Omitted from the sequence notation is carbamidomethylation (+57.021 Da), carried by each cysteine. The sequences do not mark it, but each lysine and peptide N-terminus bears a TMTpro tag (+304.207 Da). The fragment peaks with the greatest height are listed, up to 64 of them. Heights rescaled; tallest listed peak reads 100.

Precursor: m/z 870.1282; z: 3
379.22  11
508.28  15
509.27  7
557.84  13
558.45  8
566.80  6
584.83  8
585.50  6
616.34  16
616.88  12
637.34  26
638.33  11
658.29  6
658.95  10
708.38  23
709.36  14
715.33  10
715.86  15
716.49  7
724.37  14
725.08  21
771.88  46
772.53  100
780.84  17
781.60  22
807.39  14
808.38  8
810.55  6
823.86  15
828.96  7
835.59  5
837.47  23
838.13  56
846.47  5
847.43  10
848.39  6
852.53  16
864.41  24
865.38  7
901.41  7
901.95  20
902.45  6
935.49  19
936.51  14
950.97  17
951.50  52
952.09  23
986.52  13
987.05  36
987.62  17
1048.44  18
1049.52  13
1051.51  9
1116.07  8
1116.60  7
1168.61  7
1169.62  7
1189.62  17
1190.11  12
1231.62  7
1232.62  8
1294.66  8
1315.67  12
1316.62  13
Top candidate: VAAVADETAVDTLIAGVAEEFGR, 90%
Calculated mass: 2607.3717 Da
Error: -3.4 ppm
Explained intensity: 47%
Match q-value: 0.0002
Organism: Streptomyces formicae
Neutral mass: 2607.363 Da
Assigned peaks: 379.22 y3 | 508.28 y4 | 566.80 b9²⁺ | 637.34 y5 | 638.33 y5 M+1 | 708.38 y6 | 709.36 y6 M+1 | 724.37 b12²⁺ | 771.88 b13-H2O²⁺ | 780.84 b13²⁺ | 807.39 y7 | 808.38 y7 M+1 | 837.47 b14²⁺ | 846.47 y8-H2O | 847.43 y8-NH3 | 848.39 y8-NH3 M+1 | 864.41 y8 | 865.38 y8 M+1 | 901.41 b16²⁺ | 935.49 y9 | 936.51 y9 M+1 | 951.50 b17²⁺ | 987.05 b18²⁺ | 1048.44 y10 | 1049.52 y10 M+1 | 1116.07 b20²⁺ | 1189.62 b21²⁺ | 1231.62 b10

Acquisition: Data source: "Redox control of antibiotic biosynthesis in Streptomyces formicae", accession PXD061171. Sample organism: Streptomyces formicae. The sample: material: whole-cell biomass; medium: SFM agar; time: 5 days growth. Cleavage enzyme: trypsin. MS/MS on Orbitrap Eclipse, fragmentation by CID. Fragment tolerance: 0.5 m/z.